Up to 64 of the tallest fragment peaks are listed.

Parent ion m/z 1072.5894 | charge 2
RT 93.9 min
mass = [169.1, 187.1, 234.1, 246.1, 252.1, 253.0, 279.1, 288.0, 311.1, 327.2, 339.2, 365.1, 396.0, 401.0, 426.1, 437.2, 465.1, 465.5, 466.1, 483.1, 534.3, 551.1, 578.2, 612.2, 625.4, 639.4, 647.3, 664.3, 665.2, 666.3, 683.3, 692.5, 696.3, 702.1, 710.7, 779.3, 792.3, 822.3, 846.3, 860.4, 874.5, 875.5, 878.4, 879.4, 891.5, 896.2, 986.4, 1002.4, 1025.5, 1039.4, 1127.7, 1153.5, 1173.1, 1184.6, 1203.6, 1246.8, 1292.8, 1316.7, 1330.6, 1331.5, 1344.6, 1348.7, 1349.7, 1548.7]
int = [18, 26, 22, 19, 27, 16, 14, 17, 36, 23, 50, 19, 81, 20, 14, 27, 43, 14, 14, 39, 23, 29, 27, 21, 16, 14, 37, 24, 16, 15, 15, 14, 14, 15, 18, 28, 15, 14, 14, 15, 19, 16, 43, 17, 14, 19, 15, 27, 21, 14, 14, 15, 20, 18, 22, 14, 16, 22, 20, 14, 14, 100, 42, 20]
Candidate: (pyro)-QGGLGSISIPLLADLNHQISK 0.99
Precursor error: +0.2 ppm | Share of listed intensity explained: 41% | Cleavages seen: 10 of 20 | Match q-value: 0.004 | Observed mass: 2143.164 Da | Stretches of unproven order: Q1-G2, G3-L4, P10-L12, A13-N16, H17-I19, S20-K21
Interpreted peaks: 1348.7 y_12 | 396.0 b_5 | 339.2 b_4 | 465.1 b_6-H2O | 1349.7 y_12 iso1 | 483.1 b_6 | 311.1 a_4 | 779.3 b_9-NH3 | 578.2 b_7-H2O | 234.1 y_2 | 1025.5 y_9 | 612.2 y_5 | 1548.7 y_14 | 1330.6 y_12-H2O | 169.1 b_2 | 683.3 b_8 | 1331.5 y_12-H2O iso1 | 822.3 y_7-NH3 or y_15-H2O++

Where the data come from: Peptides were generated by digestion with trypsin. The fragmentation method was HCD. Expect fragment mass errors of up to 0.5 m/z.